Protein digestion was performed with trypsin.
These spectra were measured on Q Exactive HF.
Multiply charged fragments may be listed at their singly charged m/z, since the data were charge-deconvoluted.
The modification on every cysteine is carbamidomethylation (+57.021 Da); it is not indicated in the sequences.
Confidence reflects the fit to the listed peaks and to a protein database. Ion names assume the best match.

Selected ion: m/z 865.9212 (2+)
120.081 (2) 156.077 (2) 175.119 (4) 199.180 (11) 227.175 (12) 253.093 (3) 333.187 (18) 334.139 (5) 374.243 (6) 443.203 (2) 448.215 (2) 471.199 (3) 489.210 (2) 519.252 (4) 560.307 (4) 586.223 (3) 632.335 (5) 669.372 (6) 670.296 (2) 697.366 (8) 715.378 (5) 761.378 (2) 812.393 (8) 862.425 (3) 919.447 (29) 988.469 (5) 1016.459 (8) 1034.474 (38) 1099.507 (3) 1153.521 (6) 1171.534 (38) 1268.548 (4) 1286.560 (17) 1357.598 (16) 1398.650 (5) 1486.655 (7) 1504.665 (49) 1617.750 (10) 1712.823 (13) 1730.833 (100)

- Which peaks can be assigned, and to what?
  175.119 y_1, 333.187 y_3, 448.215 y_4, 519.252 y_5, 632.335 y_6, 761.378 y_7, 862.425 y_8, 919.447 y_9, 1034.474 y_10, 1171.534 y_11, 1286.560 y_12, 1357.598 y_13, 1504.665 y_14, 1617.750 y_15, 227.175 b_2, 374.243 b_3, 560.307 b_5, 697.366 b_6, 812.393 b_7, 1099.507 b_10, 1398.650 b_13, 1016.459 y_10-H2O, 1153.521 y_11-H2O, 1268.548 y_12-H2O, 670.296 y_13-H2O^2, 1486.655 y_14-H2O, 199.180 a_2, 669.372 a_6, 1730.833 parent, 253.093 internal DH, 334.139 internal FAD, 471.199 internal FADH, 120.081 immonium F

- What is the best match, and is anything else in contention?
  IIFADHN[+0.9840]GTEIADSAR [0.99]